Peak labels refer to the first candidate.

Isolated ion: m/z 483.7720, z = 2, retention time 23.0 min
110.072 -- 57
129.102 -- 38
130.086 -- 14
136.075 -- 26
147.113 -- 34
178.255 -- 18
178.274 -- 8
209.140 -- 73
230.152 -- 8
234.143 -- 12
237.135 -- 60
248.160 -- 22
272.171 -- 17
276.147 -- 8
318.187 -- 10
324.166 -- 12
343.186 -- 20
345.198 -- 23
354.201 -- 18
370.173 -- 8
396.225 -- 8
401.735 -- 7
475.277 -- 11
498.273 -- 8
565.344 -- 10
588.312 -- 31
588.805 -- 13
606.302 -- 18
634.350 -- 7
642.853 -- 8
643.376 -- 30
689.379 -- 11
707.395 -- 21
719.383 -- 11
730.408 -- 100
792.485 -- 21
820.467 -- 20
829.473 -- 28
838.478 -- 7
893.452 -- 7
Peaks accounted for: y1 +K at 147.11 | y2 +T at 248.16 | y6 at 643.38 | y7 +S at 730.41 | y8 +V at 829.47 | b2 +HV at 237.14 | b3 +S at 324.17 | b6 +PGQ at 606.30 | b7 +L at 719.38 | y1-H2O at 129.10 | y1-NH3 at 130.09 | y2-H2O at 230.15 | a2 at 209.14 | SPGQ internal at 370.17 | PGQL internal at 396.23 | imm. H at 110.07
Candidate: HVSPGQLTK
Confidence: fairly confident
Modifications: none; Molecular formula: C42H71N13O13; Calculated monoisotopic mass: 965.5294 Da; Bond coverage: 6 of 8; Source protein: Cyclin-Y-like protein 1 (CCNYL1, Q8N7R7); Location: 110-118; Observed mass: 965.529 Da; Order taken from the database: P4-Q6

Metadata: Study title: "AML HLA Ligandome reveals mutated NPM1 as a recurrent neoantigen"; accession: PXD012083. This one is from Homo sapiens. The sample: clinical group: acute myeloid leukemia; extract: HLA-bound peptides (immunoprecipitation). The peptides went into the measurement without being digested by a protease. Fragmentation technique: HCD.